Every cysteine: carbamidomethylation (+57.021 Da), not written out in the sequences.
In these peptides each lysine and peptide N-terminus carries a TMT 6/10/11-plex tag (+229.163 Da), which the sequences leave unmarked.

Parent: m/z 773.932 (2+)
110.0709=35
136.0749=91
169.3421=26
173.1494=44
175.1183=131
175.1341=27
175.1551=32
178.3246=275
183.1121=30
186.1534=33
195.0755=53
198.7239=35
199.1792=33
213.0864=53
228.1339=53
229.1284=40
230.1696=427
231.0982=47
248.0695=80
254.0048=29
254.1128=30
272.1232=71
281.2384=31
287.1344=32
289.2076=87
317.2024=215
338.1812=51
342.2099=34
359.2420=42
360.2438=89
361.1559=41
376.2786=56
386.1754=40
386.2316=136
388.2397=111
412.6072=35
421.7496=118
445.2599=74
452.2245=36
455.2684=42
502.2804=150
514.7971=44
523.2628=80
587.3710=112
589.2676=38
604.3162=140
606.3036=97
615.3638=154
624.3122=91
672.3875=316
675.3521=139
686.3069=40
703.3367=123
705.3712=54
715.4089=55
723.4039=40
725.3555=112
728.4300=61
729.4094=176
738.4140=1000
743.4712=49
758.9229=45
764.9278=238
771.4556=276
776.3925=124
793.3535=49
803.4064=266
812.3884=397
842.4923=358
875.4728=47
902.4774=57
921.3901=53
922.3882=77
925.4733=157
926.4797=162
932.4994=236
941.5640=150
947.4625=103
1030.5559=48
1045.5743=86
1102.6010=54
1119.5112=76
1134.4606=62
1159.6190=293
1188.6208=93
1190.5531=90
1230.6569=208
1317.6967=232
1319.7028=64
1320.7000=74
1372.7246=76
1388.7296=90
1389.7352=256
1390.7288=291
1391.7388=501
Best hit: SAGGIGVAVSCIRA
Reliability: firm
Elemental formula: C62[13C]4H116N19[15N]O20S | Cleavages seen: 11 of 13 | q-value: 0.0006 | Observed mass: 1545.849 Da
Assigned peaks: int(GGI) = 228.1339, y2-NH3 = 229.1284, tag ion = 230.1696, a1 = 289.2076, b1 = 317.2024, y3-NH3 = 342.2099, y3 = 359.2420, a2 = 360.2438, int(SCI) = 361.1559, b2 = 388.2397, b3 = 445.2599, b4 = 502.2804, a5 = 587.3710, y5-NH3 = 589.2676, y5 = 606.3036, b5 = 615.3638, b6 = 672.3875, y6 = 705.3712, b13(2+) = 729.4094, prec-H2O(2+) = 764.9278, b7 = 771.4556, b8 = 842.4923, y8 = 875.4728, y9 = 932.4994, b9 = 941.5640, y10 = 1045.5743, y11 = 1102.6010, y12 = 1159.6190, b11 = 1188.6208, y13 = 1230.6569

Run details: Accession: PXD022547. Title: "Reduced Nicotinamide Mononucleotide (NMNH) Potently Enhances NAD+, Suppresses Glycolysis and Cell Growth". Taxonomy: Homo sapiens. The sample: material: cultured cells. Digest: trypsin. Fragmentation was carried out by HCD, with Orbitrap Fusion Lumos as the instrument.